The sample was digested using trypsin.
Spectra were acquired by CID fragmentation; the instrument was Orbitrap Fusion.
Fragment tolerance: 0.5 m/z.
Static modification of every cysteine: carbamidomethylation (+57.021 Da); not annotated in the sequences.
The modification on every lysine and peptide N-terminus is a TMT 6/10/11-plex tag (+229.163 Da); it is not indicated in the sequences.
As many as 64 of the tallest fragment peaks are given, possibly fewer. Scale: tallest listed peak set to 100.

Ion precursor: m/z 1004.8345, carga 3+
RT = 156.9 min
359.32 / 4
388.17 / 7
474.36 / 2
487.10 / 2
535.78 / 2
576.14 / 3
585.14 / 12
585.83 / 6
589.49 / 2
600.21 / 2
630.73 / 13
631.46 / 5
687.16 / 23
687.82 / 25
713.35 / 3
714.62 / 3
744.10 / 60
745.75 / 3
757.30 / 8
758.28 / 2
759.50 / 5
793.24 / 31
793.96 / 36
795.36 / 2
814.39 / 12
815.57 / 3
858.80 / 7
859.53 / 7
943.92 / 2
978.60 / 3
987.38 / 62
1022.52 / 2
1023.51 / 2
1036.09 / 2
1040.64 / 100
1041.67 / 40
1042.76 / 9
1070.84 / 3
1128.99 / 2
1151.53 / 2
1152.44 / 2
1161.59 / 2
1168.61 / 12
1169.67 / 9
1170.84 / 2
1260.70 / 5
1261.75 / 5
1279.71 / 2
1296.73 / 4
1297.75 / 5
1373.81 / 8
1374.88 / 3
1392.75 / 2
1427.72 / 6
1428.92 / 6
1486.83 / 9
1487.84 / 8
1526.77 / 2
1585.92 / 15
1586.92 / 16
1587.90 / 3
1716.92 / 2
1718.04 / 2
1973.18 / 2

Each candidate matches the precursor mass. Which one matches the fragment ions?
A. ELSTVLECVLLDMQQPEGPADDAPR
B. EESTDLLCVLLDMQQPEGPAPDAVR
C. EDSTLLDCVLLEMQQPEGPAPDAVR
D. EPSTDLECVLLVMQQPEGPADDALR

Choice D (EPSTDLECVLLVMQQPEGPADDALR). Matches among the b and y ions: 9 for A, 2 for B, 2 for C and 22 for D.

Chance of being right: 0.99
Assigned peaks: 474.36 -> y4 | 585.14 -> y11++ | 589.49 -> y5 | 630.73 -> b9++ | 687.82 -> b10++ | 714.62 -> y13++ | 744.10 -> b11++ | 757.30 -> y7 | 758.28 -> y7 13C | 759.50 -> b5 | 793.24 -> b12++ | 814.39 -> y8 | 815.57 -> y8 13C | 987.38 -> b15++ | 1022.52 -> y10-H2O | 1040.64 -> y10 | 1041.67 -> y10 13C | 1151.53 -> y11-NH3 | 1152.44 -> y11-NH3 13C | 1161.59 -> b8 | 1168.61 -> y11 | 1169.67 -> y11 13C | 1260.70 -> b9 | 1296.73 -> y12 | 1373.81 -> b10 | 1374.88 -> b10 13C | 1427.72 -> y13 | 1486.83 -> b11 | 1487.84 -> b11 13C | 1526.77 -> y14 | 1585.92 -> b12 | 1586.92 -> b12 13C | 1716.92 -> b13 | 1718.04 -> b13 13C | 1973.18 -> b15